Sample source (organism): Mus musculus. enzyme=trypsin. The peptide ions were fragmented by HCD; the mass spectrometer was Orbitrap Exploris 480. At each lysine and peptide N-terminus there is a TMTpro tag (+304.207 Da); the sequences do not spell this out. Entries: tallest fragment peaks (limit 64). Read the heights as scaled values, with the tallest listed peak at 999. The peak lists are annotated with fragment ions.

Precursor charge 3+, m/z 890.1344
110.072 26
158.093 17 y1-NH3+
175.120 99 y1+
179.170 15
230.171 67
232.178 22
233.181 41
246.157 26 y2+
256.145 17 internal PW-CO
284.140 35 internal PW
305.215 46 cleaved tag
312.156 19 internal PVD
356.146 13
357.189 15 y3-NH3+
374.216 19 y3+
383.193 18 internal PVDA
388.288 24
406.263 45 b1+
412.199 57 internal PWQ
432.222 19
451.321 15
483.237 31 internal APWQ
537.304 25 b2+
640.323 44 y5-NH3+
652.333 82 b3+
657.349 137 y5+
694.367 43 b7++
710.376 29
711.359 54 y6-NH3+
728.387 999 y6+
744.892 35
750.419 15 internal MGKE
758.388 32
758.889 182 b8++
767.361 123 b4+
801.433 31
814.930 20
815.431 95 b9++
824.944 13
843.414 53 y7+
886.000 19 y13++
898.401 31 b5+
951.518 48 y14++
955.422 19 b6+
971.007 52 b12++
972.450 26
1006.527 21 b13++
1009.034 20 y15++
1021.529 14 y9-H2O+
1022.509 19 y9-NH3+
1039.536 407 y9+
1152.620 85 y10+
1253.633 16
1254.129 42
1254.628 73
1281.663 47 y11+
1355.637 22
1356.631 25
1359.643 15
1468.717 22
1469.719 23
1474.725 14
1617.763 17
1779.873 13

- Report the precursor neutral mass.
  It is 2667.381 Da, since (m/z − 1.00728) × 3 gives that value.

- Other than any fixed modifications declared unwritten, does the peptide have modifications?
  Negative.

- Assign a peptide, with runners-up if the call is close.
  TMDDMGKEIPVDAPWQAR
Match confidence: confident
Alternative assignments: nothing close

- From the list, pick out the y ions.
  y1, y2, y3, y5, y6, y7, y9, y10, y11, y13, y14 and y15.

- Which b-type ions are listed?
  b1, b2, b3, b4, b5, b6, b7, b8, b9, b12 and b13.